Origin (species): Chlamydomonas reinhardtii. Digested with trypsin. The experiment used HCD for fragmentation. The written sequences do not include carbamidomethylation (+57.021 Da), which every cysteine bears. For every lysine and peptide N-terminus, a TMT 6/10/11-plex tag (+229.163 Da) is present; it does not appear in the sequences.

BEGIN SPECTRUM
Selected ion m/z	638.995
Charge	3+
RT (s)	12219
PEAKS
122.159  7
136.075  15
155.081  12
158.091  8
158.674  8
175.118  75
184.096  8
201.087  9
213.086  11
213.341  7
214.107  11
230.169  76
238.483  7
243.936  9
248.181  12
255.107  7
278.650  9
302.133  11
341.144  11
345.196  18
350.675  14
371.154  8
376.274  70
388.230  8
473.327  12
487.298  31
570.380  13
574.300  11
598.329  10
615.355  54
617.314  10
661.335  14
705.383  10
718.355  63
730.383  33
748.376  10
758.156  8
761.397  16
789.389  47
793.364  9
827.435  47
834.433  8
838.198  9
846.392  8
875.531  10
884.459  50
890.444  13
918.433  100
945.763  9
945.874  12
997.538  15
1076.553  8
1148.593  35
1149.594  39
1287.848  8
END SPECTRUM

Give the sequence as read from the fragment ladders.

The uncharged mass of the precursor at m/z 638.995 (3+) is 1913.963 Da.

The y series is read from the C-terminus and starts from water plus a proton (19.018):
y1 175.118: +156.100 = R
y3 388.230: +213.112 = a gap (could be G + R, or N + V, in either order)
y4 487.298: +99.068 = V
y5 615.355: +128.057 = Q
y6 730.383: +115.028 = D
y7 827.435: +97.052 = P
y8 884.459: +57.024 = G
y9 997.538: +113.079 = L/I
From the last y ion to the whole peptide (MH+): 917.43 = an unassigned stretch

b ions read from the N-terminal end; the starting point is a proton (1.007):
b1 345.196: +344.189 = D with the terminal +229.16
b3 574.300: +229.104 = a gap (could be Q + T, in either order)
b4 661.335: +87.035 = S
b5 718.355: +57.020 = G
b6 789.389: +71.034 = A
b7 918.433: +129.044 = E

Sequence with mass gaps: D<229.104>SGAELGPDQV<213.112>R. Any L could be I.

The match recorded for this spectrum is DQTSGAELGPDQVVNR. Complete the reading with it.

Gap 229.104 -> QT (229.106)
Gap 213.112 -> VN (213.111)
Whole peptide: calculated 1913.965 Da, measured 1913.963.

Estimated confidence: almost certain, 99%
Fragment annotation:
155.08,int GP
158.09,y1-NH3
175.12,y1
201.09,int AE
213.09,int PD
230.17,cleaved tag
341.14,int PDQ
345.20,b1
388.23,y3
487.30,y4
574.30,b3
598.33,y5-NH3
615.36,y5
661.34,b4
718.36,b5
730.38,y6
761.40,a6
789.39,b6
827.44,y7
884.46,y8
890.44,a7
918.43,b7
997.54,y9